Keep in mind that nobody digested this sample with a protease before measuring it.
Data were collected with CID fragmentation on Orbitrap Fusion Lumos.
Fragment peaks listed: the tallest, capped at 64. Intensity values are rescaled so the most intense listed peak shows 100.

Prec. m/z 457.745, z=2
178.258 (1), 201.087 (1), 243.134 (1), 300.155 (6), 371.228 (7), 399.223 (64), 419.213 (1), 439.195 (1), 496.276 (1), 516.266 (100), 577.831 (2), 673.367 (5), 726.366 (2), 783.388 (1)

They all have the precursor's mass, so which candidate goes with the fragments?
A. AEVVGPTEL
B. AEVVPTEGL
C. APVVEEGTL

B, peptide AEVVPTEGL. Matches among the b and y ions: 5 for A, 8 for B and 3 for C.

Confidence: 99%
Peak labels:
516.266 → y5
399.223 → b4
371.228 → a4
300.155 → b3
726.366 → b7
783.388 → b8
496.276 → b5
419.213 → y4
201.087 → b2